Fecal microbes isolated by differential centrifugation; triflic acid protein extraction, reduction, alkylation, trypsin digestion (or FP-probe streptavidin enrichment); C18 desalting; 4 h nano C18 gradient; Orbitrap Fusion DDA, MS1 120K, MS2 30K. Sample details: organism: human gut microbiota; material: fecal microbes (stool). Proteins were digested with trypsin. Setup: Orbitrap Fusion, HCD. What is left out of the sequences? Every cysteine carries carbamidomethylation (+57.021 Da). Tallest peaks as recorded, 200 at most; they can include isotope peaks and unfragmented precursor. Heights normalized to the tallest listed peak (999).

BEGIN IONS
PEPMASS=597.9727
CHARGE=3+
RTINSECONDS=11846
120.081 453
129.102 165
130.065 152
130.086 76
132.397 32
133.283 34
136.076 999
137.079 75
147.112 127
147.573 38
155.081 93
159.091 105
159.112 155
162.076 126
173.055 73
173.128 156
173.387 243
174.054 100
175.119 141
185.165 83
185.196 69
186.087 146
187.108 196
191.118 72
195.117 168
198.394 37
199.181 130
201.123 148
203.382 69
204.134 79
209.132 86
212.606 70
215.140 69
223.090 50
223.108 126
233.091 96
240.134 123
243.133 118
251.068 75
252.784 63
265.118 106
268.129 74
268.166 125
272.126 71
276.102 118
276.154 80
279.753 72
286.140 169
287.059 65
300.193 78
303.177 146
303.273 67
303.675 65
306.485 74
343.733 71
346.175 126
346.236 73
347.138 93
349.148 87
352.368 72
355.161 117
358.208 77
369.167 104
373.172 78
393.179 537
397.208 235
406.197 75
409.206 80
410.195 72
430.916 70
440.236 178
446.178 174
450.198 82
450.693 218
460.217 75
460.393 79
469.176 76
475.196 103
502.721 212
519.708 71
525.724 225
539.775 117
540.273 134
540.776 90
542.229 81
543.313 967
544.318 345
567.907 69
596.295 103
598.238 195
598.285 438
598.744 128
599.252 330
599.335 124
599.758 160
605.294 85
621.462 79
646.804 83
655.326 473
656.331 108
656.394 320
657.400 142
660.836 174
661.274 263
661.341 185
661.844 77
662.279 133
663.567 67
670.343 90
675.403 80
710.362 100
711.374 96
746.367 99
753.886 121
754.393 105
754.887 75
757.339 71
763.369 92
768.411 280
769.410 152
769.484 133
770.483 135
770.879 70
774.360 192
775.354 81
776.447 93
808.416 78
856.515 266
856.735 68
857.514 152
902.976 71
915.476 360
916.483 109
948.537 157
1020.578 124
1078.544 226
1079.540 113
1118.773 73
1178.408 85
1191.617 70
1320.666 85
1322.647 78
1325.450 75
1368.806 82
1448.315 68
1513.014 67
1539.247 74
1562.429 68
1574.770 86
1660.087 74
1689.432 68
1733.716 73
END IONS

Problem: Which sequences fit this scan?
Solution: {"DGLSVLEYFISQHGAR": "99%"}

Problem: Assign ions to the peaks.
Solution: Imm-F (120.081); Imm-Y (136.076); Imm-Y iso1 (137.079); b2 (173.055); y1 (175.119); b3-H2O (268.129); b3 (286.140); int. LSV (300.193); y3 (303.177); b4-H2O (355.161); b4 (373.172); int. LEY (406.197); y4 (440.236); y9++ (539.775); y9++ iso1 (540.273); y9++ iso2 (540.776); y6 (655.326); y6 iso1 (656.331); y11++ (660.836); y11++ iso1 (661.341); y11++ iso2 (661.844); y13++ (753.886); y13++ iso1 (754.393); y7 (768.411); y7 iso1 (769.410); y8 (915.476); y8 iso1 (916.483); y9 (1078.544); y9 iso1 (1079.540); y11 (1320.666)

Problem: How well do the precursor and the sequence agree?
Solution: Compared with the calculated m/z (597.9723), the error amounts to +0.6 ppm.

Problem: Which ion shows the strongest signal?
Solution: It is Imm-Y at m/z 136.076: the immonium ion of tyrosine.

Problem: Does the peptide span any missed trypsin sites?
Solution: No.